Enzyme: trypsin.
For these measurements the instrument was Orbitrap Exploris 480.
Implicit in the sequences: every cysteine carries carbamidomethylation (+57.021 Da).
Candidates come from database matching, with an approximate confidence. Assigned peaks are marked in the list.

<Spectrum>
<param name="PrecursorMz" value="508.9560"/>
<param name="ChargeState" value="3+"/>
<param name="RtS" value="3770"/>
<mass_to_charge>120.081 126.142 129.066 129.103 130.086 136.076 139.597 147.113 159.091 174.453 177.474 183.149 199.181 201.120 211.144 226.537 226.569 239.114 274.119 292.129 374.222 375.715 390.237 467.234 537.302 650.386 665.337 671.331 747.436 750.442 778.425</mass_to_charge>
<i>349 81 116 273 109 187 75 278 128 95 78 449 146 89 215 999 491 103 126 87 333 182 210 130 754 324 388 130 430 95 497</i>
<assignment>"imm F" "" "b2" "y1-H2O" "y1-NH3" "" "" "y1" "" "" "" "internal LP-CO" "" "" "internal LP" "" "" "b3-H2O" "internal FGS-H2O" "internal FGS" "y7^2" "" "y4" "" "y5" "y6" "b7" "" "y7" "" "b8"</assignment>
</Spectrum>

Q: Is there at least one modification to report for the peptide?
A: Nope.

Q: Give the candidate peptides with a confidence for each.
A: AGQTHLGLPIFGSVK
Est. probability: 99%